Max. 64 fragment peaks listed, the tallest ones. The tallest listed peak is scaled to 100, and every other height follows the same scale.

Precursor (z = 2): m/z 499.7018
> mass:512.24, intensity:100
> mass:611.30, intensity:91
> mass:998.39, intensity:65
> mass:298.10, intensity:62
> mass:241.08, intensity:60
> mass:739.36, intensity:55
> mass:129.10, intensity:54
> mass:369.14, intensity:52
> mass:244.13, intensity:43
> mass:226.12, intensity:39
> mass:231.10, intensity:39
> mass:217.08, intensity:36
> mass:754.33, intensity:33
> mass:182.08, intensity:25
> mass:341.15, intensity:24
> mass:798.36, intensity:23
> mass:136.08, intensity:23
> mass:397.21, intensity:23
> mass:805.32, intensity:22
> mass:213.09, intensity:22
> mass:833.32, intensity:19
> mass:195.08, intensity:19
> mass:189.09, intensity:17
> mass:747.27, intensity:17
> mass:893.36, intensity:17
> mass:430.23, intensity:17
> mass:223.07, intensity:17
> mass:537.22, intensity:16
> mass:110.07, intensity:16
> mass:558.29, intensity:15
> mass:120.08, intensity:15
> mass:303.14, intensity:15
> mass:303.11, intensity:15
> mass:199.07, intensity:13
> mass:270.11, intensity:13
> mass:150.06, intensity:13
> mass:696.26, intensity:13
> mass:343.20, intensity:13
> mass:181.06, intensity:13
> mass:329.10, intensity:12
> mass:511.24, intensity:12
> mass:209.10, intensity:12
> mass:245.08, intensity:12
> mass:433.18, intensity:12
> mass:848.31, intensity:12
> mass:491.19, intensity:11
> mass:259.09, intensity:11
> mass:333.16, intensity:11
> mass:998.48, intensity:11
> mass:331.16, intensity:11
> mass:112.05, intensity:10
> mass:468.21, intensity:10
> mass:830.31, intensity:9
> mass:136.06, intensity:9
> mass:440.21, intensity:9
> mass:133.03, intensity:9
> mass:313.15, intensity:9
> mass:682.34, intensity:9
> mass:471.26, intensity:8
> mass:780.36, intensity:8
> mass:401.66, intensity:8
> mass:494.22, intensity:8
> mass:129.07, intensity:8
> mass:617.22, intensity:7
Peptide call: DENEHAHF - fairly high
Molecular formula: C42H55N13O16; Share of listed intensity explained: 20%; Bond coverage: 4 of 7; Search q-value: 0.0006; Taxon: Homo sapiens; Order not shown by the fragments: D1-E2, N3-E4, H5-A6
Annotation:
> mass:512.24, intensity:100, annotation:?
> mass:611.30, intensity:91, annotation:?
> mass:998.39, intensity:65, annotation:precursor
> mass:298.10, intensity:62, annotation:?
> mass:241.08, intensity:60, annotation:?
> mass:739.36, intensity:55, annotation:?
> mass:129.10, intensity:54, annotation:?
> mass:369.14, intensity:52, annotation:?
> mass:244.13, intensity:43, annotation:?
> mass:226.12, intensity:39, annotation:?
> mass:231.10, intensity:39, annotation:?
> mass:217.08, intensity:36, annotation:a2
> mass:754.33, intensity:33, annotation:y6
> mass:182.08, intensity:25, annotation:?
> mass:341.15, intensity:24, annotation:?
> mass:798.36, intensity:23, annotation:?
> mass:136.08, intensity:23, annotation:?
> mass:397.21, intensity:23, annotation:?
> mass:805.32, intensity:22, annotation:a7
> mass:213.09, intensity:22, annotation:?
> mass:833.32, intensity:19, annotation:b7
> mass:195.08, intensity:19, annotation:?
> mass:189.09, intensity:17, annotation:?
> mass:747.27, intensity:17, annotation:?
> mass:893.36, intensity:17, annotation:?
> mass:430.23, intensity:17, annotation:?
> mass:223.07, intensity:17, annotation:?
> mass:537.22, intensity:16, annotation:?
> mass:110.07, intensity:16, annotation:immonium H
> mass:558.29, intensity:15, annotation:?
> mass:120.08, intensity:15, annotation:immonium F
> mass:303.14, intensity:15, annotation:y2
> mass:303.11, intensity:15, annotation:?
> mass:199.07, intensity:13, annotation:?
> mass:270.11, intensity:13, annotation:?
> mass:150.06, intensity:13, annotation:?
> mass:696.26, intensity:13, annotation:b6
> mass:343.20, intensity:13, annotation:?
> mass:181.06, intensity:13, annotation:?
> mass:329.10, intensity:12, annotation:?
> mass:511.24, intensity:12, annotation:y4
> mass:209.10, intensity:12, annotation:?
> mass:245.08, intensity:12, annotation:b2
> mass:433.18, intensity:12, annotation:y7-H2O(2+)
> mass:848.31, intensity:12, annotation:?
> mass:491.19, intensity:11, annotation:precursor-NH3(2+)
> mass:259.09, intensity:11, annotation:?
> mass:333.16, intensity:11, annotation:?
> mass:998.48, intensity:11, annotation:?
> mass:331.16, intensity:11, annotation:?
> mass:112.05, intensity:10, annotation:?
> mass:468.21, intensity:10, annotation:?
> mass:830.31, intensity:9, annotation:?
> mass:136.06, intensity:9, annotation:?
> mass:440.21, intensity:9, annotation:?
> mass:133.03, intensity:9, annotation:?
> mass:313.15, intensity:9, annotation:?
> mass:682.34, intensity:9, annotation:?
> mass:471.26, intensity:8, annotation:?
> mass:780.36, intensity:8, annotation:?
> mass:401.66, intensity:8, annotation:?
> mass:494.22, intensity:8, annotation:?
> mass:129.07, intensity:8, annotation:?
> mass:617.22, intensity:7, annotation:?
Likely co-fragmented peptide: EEGAVDKSY (2+, m/z 499.23): y1 182.08, b2 259.09, y3 397.21, y4 512.24, y5 611.30, y6 682.34, y7 739.36

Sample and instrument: The sample was obtained from Homo sapiens. HLA class I immunopeptidomics of primary colorectal tumours was combined with matched RNA-seq. The aim was to find tumour-associated and aberrantly expressed tumour-specific antigens, and to test whether microsatellite-stable tumours are antigen poor compared with microsatellite-unstable ones. Each tumour gave one immunoprecipitation, injected twice. No protease step here; the peptides were measured undigested. Source instrument: Orbitrap Ascend.